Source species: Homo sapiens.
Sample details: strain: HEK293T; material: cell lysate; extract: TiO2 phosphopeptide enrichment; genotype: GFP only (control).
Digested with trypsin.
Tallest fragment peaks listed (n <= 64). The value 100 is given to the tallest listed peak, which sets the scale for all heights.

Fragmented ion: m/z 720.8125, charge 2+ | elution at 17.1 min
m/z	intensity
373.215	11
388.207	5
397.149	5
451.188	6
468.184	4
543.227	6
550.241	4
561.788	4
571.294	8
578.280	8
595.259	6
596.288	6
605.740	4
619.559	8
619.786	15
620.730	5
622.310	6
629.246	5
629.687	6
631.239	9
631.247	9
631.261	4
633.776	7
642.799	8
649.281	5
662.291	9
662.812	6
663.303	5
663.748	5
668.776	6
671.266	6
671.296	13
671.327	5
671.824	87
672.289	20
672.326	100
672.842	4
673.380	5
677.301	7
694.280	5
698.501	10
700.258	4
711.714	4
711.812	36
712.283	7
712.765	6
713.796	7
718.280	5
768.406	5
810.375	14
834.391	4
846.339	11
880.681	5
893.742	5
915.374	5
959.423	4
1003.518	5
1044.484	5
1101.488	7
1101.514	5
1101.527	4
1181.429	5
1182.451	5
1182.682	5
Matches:
1. SDHGAYSQS[+79.9663]PAIK (firm, 99%)
Precursor mass error: +1.5 ppm
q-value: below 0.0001
Species: Homo sapiens
Precursor neutral mass: 1439.610 Da
Stretches of unproven order: S9-A11, I12-K13
Interpreted peaks:
mz,ion
397.149,b4
468.184,b5
619.786,y11++
631.247,b6
668.776,y12-NH3++
671.824,prec-H3PO4++
672.326,prec-H3PO4++ iso1
677.301,y12++
711.812,prec-H2O++
718.280,b7
810.375,y7
846.339,b8
1003.518,y10-H3PO4
1044.484,y9
1101.488,y10
1181.429,b11